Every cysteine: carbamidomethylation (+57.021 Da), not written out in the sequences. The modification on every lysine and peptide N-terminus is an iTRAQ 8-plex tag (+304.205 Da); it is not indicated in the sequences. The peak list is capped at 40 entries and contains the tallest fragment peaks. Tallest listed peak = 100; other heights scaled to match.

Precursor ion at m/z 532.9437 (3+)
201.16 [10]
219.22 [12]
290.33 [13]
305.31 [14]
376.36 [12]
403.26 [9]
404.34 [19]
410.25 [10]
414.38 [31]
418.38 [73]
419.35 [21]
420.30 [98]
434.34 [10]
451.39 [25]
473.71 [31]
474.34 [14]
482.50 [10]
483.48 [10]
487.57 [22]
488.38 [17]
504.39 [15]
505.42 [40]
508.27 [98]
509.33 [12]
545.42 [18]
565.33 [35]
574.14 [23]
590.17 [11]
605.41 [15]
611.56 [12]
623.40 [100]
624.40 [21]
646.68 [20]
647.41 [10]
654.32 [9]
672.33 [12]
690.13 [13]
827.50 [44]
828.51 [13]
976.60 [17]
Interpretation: LM[+15.9949]M[+15.9949]DFDGK, secure, 99%
Modifications: oxidation on M2 and oxidation on M3; Chemical formula: C55[13C]14H113N15[15N]2O21S2; Precursor error: -3.5 ppm; Matched intensity: 55%; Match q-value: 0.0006; Protein: RNA-binding protein 47 (Rbm47, Q66H68); Residues: 102-109; Neutral mass: 1595.809 Da
Fragment ions:
414.38	b4(2+)
418.38	b1
419.35	b1 isotope
434.34	y1-NH3 or y5-H2O(2+)
451.39	y1
508.27	y2
509.33	y2 isotope
545.42	b6(2+)
565.33	b2
574.14	b7(2+)
590.17	y7(2+)
605.41	y3-H2O
623.40	y3
624.40	y3 isotope
827.50	b4
828.51	b4 isotope

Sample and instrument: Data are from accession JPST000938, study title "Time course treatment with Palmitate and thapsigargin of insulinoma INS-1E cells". Sample origin: Rattus rattus. The sample: material: INS-1E insulinoma cells; strain: INS-1E. Protease: trypsin. For these measurements the instrument was LTQ Orbitrap Velos and fragmentation was done by CID. Fragment tolerance: 0.5 m/z.